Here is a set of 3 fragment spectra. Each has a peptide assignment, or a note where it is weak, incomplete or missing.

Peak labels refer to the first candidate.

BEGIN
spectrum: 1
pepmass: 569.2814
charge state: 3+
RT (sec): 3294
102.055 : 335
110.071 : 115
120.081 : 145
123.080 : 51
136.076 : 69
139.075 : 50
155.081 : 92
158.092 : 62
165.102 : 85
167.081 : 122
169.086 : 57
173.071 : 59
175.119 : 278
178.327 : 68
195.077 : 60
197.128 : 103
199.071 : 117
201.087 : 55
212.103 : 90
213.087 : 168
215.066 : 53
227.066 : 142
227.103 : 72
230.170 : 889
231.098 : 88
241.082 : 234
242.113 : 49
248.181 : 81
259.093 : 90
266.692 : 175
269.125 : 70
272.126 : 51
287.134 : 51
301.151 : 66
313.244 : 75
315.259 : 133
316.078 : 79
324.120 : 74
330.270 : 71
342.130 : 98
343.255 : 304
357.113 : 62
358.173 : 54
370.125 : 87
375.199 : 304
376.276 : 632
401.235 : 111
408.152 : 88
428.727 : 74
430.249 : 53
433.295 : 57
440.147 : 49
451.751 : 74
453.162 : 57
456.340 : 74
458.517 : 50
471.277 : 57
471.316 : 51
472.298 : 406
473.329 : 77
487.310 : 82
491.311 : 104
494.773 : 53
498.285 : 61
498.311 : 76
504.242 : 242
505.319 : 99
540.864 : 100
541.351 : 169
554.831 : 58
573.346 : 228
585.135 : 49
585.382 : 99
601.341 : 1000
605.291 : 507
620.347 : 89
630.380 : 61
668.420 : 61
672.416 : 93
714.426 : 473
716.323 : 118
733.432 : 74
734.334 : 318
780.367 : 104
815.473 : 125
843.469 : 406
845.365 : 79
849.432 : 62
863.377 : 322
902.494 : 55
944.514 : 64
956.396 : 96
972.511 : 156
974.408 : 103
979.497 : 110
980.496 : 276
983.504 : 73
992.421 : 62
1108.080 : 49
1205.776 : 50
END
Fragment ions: 175.119 = y1, 375.199 = y3, 504.242 = y4, 605.291 = y5, 734.334 = y6, 863.377 = y7, 992.421 = y8, 343.255 = b1, 472.298 = b2, 601.341 = b3, 714.426 = b4, 843.469 = b5, 972.511 = b6, 158.092 = y1-NH3, 287.134 = y2-NH3, 358.173 = y3-NH3, 716.323 = y6-H2O, 845.365 = y7-H2O, 974.408 = y8-H2O, 315.259 = a1, 573.346 = a3, 815.473 = a5, 944.514 = a6, 201.087 = int(EA), 213.087 = int(ET-H2O), 231.098 = int(ET), 241.082 = int(EE-H2O), 259.093 = int(EE), 102.055 = immonium E, 230.170 = whole tag
Likeliest peptide: [TMT6plex]-IEELEEETEAER
Match confidence: more likely than not
Close rivals: none

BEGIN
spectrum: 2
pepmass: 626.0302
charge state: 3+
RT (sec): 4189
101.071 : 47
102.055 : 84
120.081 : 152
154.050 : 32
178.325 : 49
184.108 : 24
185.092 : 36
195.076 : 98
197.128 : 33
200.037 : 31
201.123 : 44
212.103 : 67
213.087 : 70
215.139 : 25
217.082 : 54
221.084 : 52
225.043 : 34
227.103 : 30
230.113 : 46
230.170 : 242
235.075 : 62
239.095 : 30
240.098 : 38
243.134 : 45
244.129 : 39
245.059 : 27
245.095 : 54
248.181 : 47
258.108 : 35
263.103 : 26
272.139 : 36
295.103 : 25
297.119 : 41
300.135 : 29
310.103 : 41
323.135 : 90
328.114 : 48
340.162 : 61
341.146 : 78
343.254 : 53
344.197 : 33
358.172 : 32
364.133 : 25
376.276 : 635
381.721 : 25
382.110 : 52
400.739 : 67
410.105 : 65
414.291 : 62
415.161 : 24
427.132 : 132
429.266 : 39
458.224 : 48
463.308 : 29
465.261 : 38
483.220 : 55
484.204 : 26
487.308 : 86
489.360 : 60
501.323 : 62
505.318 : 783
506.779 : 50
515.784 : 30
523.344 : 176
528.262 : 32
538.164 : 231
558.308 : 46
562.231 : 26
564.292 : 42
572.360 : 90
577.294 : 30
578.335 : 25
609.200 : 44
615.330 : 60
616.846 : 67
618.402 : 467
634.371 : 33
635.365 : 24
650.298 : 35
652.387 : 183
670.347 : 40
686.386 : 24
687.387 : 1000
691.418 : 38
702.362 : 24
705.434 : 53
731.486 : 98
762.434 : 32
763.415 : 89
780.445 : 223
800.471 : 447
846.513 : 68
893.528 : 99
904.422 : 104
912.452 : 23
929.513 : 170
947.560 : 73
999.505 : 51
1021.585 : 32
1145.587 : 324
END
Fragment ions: 376.276 = y1, 505.318 = y2, 618.402 = y3, 731.486 = y4, 846.513 = y5, 947.560 = y6, 343.254 = b1, 414.291 = b2, 501.323 = b3, 572.360 = b4, 687.387 = b5, 800.471 = b6, 929.513 = b7, 1145.587 = b9, 487.308 = y2-H2O, 212.103 = int(ASA-H2O), 215.139 = int(IE-CO), 217.082 = int(TD), 230.113 = int(ASA), 243.134 = int(IE), 102.055 = immonium E, 230.170 = whole tag
Likeliest peptide: [TMT6plex]-LASADIETDLLEK[TMT6plex]
Match confidence: more likely than not
Close rivals: none

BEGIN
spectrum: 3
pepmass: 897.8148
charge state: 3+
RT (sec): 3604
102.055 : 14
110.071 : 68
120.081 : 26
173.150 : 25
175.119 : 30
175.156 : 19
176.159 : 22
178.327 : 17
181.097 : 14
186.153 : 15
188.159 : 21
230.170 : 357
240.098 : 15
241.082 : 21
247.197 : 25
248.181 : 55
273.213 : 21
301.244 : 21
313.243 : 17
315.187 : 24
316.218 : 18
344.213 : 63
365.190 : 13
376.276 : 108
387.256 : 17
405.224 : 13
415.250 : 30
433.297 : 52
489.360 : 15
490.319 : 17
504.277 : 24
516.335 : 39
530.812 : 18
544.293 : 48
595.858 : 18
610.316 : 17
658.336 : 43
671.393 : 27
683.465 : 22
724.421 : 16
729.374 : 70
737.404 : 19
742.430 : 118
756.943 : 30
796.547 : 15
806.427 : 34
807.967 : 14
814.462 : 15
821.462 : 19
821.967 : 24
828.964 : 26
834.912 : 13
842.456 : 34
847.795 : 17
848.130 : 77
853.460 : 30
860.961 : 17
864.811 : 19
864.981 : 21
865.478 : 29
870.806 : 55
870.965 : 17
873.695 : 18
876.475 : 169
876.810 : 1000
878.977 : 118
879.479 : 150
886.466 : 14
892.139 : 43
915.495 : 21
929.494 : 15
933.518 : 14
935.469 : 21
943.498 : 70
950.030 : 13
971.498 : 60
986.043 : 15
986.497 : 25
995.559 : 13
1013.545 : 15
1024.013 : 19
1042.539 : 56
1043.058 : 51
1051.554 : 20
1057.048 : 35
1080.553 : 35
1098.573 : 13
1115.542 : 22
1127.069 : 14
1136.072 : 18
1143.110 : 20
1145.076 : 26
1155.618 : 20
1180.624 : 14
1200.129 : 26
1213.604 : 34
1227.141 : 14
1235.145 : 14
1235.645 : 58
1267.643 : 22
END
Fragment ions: 376.276 = y1, 433.297 = y2, 806.427 = y5, 935.469 = y6, 860.961 = y11²⁺, 344.213 = b1, 415.250 = b2, 544.293 = b3, 658.336 = b4, 729.374 = b5, 842.456 = b6, 971.498 = b7, 1042.539 = b8, 1155.618 = b9, 756.943 = b10²⁺, 821.462 = b11²⁺, 878.977 = b12²⁺, 943.498 = b13²⁺, 516.335 = y3-CH4SO, 742.430 = y5-CH4SO, 986.497 = y7-CH4SO, 1115.542 = y8-CH4SO, 828.964 = y11-CH4SO²⁺, 316.218 = a1, 387.256 = a2, 814.462 = a6, 876.475 = precursor-CH4SO³⁺, 892.139 = precursor-NH3³⁺, 102.055 = immonium E, 230.170 = whole tag, 821.967 = b11²⁺ M+1, 879.479 = b12²⁺ M+1
Likeliest peptide: [TMT6plex]-NAENAIEALK[TMT6plex]EDEPEM[Oxidation]GK[TMT6plex]
Match confidence: more likely than not
Close rivals: none

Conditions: The biological material was derived from Mus musculus. The sample: strain: C57BL/6J; material: quadriceps muscle; extract: TiO2 phosphopeptide enrichment (acetyl-lysine flow-through); sex: male; mixed groups: young, aged, aged + Corylin, pooled reference. The protease here was trypsin. Data acquired on Orbitrap Fusion Lumos.